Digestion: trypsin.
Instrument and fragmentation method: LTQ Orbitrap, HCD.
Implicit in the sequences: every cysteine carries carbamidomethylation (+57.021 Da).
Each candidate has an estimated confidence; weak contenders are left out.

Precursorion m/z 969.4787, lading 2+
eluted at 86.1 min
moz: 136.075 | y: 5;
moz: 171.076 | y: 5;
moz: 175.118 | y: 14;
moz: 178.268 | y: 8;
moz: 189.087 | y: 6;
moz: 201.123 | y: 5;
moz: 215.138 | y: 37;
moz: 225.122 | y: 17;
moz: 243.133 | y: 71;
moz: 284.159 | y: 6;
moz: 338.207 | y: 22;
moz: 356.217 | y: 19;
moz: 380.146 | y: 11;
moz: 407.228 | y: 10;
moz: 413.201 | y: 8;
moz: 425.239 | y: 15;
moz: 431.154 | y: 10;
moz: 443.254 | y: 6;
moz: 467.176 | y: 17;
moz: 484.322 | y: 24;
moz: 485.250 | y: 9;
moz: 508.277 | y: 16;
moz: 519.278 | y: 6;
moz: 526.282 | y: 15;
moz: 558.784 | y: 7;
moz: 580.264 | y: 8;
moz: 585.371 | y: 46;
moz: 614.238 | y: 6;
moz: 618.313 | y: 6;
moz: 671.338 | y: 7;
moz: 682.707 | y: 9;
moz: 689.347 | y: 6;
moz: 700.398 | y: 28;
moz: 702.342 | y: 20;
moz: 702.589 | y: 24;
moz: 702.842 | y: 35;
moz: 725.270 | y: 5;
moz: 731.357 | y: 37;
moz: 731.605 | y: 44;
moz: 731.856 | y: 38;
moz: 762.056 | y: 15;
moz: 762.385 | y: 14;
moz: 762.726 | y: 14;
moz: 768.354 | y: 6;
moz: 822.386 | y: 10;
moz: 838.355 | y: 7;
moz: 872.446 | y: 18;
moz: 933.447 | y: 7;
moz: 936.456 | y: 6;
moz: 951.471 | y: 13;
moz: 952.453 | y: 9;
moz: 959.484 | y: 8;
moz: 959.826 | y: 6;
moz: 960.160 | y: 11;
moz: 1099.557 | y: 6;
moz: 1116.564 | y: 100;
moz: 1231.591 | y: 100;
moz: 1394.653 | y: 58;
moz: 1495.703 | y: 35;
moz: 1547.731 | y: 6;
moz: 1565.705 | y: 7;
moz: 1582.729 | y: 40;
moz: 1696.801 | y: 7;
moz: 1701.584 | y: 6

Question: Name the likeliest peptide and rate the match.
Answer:
1) ELLSTYDFPGDDTPVIR, probability 99%

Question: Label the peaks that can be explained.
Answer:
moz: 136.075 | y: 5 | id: immonium Y;
moz: 171.076 | y: 5 | id: int(ST-18);
moz: 175.118 | y: 14 | id: y1;
moz: 178.268 | y: 8 | id: n/a;
moz: 189.087 | y: 6 | id: int(ST);
moz: 201.123 | y: 5 | id: int(LS);
moz: 215.138 | y: 37 | id: a2;
moz: 225.122 | y: 17 | id: b2-18;
moz: 243.133 | y: 71 | id: b2;
moz: 284.159 | y: 6 | id: n/a;
moz: 338.207 | y: 22 | id: b3-18;
moz: 356.217 | y: 19 | id: b3;
moz: 380.146 | y: 11 | id: int(TYD);
moz: 407.228 | y: 10 | id: n/a;
moz: 413.201 | y: 8 | id: int(DTPV);
moz: 425.239 | y: 15 | id: b4-18;
moz: 431.154 | y: 10 | id: n/a;
moz: 443.254 | y: 6 | id: n/a;
moz: 467.176 | y: 17 | id: int(STYD);
moz: 484.322 | y: 24 | id: y4;
moz: 485.250 | y: 9 | id: y9(2+);
moz: 508.277 | y: 16 | id: n/a;
moz: 519.278 | y: 6 | id: n/a;
moz: 526.282 | y: 15 | id: b5-18;
moz: 558.784 | y: 7 | id: y10(2+);
moz: 580.264 | y: 8 | id: n/a;
moz: 585.371 | y: 46 | id: y5;
moz: 614.238 | y: 6 | id: n/a;
moz: 618.313 | y: 6 | id: n/a;
moz: 671.338 | y: 7 | id: n/a;
moz: 682.707 | y: 9 | id: n/a;
moz: 689.347 | y: 6 | id: b6-18;
moz: 700.398 | y: 28 | id: y6;
moz: 702.342 | y: 20 | id: n/a;
moz: 702.589 | y: 24 | id: n/a;
moz: 702.842 | y: 35 | id: n/a;
moz: 725.270 | y: 5 | id: n/a;
moz: 731.357 | y: 37 | id: n/a;
moz: 731.605 | y: 44 | id: n/a;
moz: 731.856 | y: 38 | id: n/a;
moz: 762.056 | y: 15 | id: n/a;
moz: 762.385 | y: 14 | id: n/a;
moz: 762.726 | y: 14 | id: n/a;
moz: 768.354 | y: 6 | id: n/a;
moz: 822.386 | y: 10 | id: b7;
moz: 838.355 | y: 7 | id: n/a;
moz: 872.446 | y: 18 | id: y8;
moz: 933.447 | y: 7 | id: n/a;
moz: 936.456 | y: 6 | id: n/a;
moz: 951.471 | y: 13 | id: n/a;
moz: 952.453 | y: 9 | id: n/a;
moz: 959.484 | y: 8 | id: n/a;
moz: 959.826 | y: 6 | id: n/a;
moz: 960.160 | y: 11 | id: n/a;
moz: 1099.557 | y: 6 | id: n/a;
moz: 1116.564 | y: 100 | id: y10;
moz: 1231.591 | y: 100 | id: y11;
moz: 1394.653 | y: 58 | id: y12;
moz: 1495.703 | y: 35 | id: y13;
moz: 1547.731 | y: 6 | id: n/a;
moz: 1565.705 | y: 7 | id: y14-17;
moz: 1582.729 | y: 40 | id: y14;
moz: 1696.801 | y: 7 | id: n/a;
moz: 1701.584 | y: 6 | id: n/a